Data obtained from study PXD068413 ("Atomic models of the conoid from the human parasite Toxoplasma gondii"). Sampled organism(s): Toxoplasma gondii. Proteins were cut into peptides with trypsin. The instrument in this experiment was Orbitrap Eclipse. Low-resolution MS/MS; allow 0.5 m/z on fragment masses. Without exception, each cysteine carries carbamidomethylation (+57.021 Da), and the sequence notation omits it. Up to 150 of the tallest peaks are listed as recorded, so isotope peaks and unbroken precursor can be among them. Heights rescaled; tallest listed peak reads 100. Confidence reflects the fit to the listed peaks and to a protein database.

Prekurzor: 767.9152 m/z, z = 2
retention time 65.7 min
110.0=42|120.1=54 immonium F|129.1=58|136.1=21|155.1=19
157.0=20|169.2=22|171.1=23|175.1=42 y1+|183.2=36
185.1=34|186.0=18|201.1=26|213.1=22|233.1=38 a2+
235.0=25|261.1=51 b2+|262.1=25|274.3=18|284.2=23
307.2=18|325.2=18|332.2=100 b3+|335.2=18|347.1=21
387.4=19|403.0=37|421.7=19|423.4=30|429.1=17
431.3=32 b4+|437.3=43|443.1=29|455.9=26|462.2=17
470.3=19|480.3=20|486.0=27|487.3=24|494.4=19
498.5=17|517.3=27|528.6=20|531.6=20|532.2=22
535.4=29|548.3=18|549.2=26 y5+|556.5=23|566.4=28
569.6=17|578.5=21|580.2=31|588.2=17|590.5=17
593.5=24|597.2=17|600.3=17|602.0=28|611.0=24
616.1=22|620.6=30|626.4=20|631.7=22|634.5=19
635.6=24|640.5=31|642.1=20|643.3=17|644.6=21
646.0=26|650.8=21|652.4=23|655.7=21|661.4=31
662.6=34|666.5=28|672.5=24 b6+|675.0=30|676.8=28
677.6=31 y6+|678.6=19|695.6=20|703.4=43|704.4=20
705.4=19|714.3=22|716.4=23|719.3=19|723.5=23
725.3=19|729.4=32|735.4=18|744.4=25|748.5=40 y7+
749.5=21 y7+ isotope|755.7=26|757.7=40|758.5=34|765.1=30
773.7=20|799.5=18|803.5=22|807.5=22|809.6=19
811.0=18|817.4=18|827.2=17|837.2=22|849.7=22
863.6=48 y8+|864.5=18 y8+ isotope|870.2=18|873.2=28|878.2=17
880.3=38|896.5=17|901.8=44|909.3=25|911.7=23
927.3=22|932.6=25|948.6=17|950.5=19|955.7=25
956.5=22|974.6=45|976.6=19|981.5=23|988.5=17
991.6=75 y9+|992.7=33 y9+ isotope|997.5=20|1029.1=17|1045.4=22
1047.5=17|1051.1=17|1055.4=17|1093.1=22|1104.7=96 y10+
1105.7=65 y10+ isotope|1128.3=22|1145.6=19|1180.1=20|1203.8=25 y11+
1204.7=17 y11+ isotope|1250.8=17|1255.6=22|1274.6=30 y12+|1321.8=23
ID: LFAVIQDAQTSVSR
Confidence: confident, 99%
Mods: none; Chemical formula: C67H111N19O22; Calculated monoisotopic mass: 1533.8151 Da; Bond coverage: 9 of 13; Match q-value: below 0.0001; Residues whose order the peaks leave open: L1-F2, T10-S13